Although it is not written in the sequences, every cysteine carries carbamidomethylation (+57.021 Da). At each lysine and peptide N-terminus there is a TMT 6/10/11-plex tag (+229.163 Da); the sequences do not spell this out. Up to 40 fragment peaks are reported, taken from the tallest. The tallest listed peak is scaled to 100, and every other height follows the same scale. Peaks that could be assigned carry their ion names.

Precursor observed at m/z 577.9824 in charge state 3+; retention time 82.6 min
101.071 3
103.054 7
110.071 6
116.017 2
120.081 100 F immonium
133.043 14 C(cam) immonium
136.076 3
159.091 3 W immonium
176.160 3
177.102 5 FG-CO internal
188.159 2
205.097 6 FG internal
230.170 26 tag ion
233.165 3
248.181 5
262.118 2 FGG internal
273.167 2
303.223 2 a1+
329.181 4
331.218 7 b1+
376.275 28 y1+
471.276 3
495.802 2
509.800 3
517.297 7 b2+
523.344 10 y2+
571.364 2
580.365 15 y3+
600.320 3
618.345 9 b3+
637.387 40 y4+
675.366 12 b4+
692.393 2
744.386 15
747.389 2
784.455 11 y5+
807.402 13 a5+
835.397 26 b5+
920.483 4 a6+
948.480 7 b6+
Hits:
#1 TWTGCLFGGFK - 0.99
Modified residues: only the fixed ones
Precursor error: +1.9 ppm
Matched intensity: 83%
Bonds covered: 10 of 10
Source protein: Alcohol dehydrogenase 8b (LOC100702802, A0A669DET4)
Measured neutral mass: 1730.925 Da

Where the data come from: The sample was obtained from Oreochromis niloticus niloticus. Sample conditions: fraction: 10. Digested with trypsin. Acquired on Q Exactive with HCD.